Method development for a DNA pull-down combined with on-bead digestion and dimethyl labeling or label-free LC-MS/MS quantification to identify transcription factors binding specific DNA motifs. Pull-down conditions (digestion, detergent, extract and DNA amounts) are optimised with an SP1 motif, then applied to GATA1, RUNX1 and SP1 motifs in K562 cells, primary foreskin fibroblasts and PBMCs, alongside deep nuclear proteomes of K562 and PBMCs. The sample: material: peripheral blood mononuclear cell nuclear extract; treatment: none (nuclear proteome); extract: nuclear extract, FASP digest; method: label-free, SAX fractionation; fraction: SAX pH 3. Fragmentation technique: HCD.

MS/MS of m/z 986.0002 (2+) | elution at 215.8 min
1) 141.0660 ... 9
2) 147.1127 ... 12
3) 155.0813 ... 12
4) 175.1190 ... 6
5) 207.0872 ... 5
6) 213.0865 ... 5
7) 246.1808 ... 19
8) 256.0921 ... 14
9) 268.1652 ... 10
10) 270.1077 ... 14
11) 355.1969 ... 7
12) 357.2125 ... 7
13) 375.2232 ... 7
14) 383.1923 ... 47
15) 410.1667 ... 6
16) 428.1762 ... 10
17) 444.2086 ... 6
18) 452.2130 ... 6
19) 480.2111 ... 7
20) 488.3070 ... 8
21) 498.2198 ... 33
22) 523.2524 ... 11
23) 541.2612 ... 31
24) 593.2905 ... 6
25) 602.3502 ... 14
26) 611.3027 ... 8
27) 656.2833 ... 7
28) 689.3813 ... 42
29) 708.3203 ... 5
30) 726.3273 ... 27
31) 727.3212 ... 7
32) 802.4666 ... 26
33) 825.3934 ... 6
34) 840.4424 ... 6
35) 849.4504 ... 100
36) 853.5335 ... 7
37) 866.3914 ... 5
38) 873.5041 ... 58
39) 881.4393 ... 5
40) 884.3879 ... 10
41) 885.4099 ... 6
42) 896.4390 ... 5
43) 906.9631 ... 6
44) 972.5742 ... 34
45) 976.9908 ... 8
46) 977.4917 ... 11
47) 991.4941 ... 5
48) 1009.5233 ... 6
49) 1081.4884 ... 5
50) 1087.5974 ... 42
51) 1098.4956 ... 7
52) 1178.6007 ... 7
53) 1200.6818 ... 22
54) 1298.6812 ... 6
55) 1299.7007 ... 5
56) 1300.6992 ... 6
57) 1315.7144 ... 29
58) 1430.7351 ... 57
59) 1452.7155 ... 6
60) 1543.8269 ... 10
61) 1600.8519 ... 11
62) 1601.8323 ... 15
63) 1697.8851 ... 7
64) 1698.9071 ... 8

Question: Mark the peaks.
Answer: 147.1127 y1+; 246.1808 y2+; 375.2232 y3+; 488.3070 y4+; 602.3502 y5+; 689.3813 y6+; 802.4666 y7+; 873.5041 y8+; 972.5742 y9+; 1087.5974 y10+; 1200.6818 y11+; 1315.7144 y12+; 1430.7351 y13+; 1543.8269 y14+; 1600.8519 y15+; 1697.8851 y16+; 849.4504 y16++; 906.9631 y17++; 428.1762 b5+; 541.2612 b6+; 656.2833 b7+; 1098.4956 b11+; 357.2125 y3-H2O+; 1298.6812 y12-NH3+; 840.4424 y16-H2O++; 141.0660 b2-H2O+; 256.0921 b3-H2O+; 410.1667 b5-H2O+; 523.2524 b6-H2O+; 866.3914 b9-H2O+; 976.9908 p-H2O++; 977.4917 p-NH3++; 155.0813 int PG; 213.0865 int DP; 268.1652 int PGL; 270.1077 int DPG; 383.1923 int DPGL; 444.2086 int SNLE; 498.2198 int PGLDD; 611.3027 int PGLDDL

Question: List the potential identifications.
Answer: GTDPGLDDLDVALSNLEVK, probability 0.99